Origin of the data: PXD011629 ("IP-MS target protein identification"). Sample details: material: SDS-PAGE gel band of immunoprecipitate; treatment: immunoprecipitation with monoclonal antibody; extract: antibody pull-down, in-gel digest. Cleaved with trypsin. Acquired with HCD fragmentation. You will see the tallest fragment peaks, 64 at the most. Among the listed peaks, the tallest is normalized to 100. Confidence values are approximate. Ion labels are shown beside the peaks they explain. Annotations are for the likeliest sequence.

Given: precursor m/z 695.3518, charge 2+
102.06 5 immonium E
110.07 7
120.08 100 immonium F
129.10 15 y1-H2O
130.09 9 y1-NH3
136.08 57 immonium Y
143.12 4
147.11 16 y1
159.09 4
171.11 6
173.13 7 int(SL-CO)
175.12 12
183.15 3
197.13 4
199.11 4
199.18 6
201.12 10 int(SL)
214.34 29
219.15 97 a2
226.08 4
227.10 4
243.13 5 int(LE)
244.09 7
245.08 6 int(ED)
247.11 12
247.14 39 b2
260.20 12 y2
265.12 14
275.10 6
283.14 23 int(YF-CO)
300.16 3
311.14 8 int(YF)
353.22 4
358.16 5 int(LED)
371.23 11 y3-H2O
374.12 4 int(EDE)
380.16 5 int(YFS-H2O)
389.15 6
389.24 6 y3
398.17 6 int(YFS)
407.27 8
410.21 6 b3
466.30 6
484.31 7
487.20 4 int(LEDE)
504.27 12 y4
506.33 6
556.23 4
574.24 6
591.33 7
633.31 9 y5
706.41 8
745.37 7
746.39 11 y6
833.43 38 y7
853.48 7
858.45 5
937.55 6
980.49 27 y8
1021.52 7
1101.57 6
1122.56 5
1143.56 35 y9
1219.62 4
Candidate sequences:
- FVYFSLEDELK (prob. 0.99)
Modified residues: none
Molecular formula: C67H96N12O20
Precursor error: +1.9 ppm
Bond coverage: 9 of 10
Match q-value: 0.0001
Organism: Homo sapiens
Precursor neutral mass: 1388.689 Da
Order not shown by the fragments: F1-V2